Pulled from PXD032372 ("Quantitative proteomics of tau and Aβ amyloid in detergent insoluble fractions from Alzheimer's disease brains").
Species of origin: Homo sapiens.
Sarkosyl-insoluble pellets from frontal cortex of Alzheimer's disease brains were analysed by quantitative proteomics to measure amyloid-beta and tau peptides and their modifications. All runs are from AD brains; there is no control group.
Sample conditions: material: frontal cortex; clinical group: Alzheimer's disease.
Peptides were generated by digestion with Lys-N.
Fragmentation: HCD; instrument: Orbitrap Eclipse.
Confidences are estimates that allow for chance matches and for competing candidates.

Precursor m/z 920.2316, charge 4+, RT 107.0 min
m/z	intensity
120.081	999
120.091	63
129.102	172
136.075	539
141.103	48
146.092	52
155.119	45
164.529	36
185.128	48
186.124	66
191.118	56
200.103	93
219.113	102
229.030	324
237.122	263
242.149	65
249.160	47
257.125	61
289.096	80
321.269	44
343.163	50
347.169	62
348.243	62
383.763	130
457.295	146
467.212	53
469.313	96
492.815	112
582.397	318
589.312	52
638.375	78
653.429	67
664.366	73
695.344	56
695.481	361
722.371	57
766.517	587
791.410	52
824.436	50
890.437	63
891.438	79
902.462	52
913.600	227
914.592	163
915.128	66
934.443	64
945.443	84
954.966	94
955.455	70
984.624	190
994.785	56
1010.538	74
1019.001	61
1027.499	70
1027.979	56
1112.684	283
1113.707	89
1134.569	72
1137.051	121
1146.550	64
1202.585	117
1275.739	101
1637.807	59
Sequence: (+57.02)-KALVLIAFAQYLQQC(+57.02)PFEDHVKLVNEVTEFA
Conf.: 35%
Could also be: other (65%)
Precursor neutral mass: 3676.897 Da
Ion assignments: b_2-H2O++ 120.081; imm(Y) 136.075; int. AL 185.128; b_1 186.124; int. AQ 200.103; y_2-H2O 219.113; y_2 237.122; int. LQ 242.149; int. QQ 257.125; int. QC(+57.02) 289.096; int. VNE 343.163; int. FAQ 347.169; b_6++ 348.243; b_7++ 383.763; b_8++ 457.295; y_4 467.212; b_4 469.313; b_9++ 492.815; b_5 582.397; b_11++ 638.375; b_6 695.481; b_7 766.517; b_9 984.624; b_10 1112.684; b_11 1275.739